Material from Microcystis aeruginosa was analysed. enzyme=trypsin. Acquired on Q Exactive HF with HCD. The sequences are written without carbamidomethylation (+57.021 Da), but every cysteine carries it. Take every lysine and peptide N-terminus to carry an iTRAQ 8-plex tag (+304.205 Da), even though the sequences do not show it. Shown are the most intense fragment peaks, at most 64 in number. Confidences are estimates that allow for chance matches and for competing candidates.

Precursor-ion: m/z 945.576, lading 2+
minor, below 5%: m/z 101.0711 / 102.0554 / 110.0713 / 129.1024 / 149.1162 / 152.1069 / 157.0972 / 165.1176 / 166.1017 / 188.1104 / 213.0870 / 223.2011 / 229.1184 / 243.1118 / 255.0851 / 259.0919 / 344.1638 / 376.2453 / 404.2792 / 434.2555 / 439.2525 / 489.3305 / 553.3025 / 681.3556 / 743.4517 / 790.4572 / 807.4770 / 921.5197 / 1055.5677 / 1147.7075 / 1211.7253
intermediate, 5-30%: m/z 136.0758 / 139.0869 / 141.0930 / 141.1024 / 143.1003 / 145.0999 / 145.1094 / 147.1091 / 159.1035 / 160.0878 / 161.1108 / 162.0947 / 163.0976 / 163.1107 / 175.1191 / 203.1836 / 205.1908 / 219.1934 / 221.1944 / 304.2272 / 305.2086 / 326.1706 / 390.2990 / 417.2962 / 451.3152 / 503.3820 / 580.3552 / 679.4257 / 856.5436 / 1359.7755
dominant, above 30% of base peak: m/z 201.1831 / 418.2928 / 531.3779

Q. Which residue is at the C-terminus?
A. Lysine [K].

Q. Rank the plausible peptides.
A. LIPDLINQVEK - near certain, 99%

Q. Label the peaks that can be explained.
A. y(1) 451.3152, y(2) 580.3552, y(3) 679.4257, y(4) 807.4770, y(5) 921.5197, y(7) 1147.7075, y(9) 1359.7755, b(1) 418.2928, b(2) 531.3779, b(4) 743.4517, b(5) 856.5436, b(8) 1211.7253, y(4)-NH3 790.4572, a(1) 390.2990, a(2) 503.3820, IPD internal 326.1706, IPDL internal 439.2525, PDLINQ internal 681.3556, imm. Q 101.0711, imm. E 102.0554, whole tag 305.2086

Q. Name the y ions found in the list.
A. y1, y2, y3, y4, y5, y7 and y9.

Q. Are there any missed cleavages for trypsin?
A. No.

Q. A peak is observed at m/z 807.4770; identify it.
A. What appears at m/z 807.4770 is y(4), namely the last 4 residues (QVEK), charge 1+.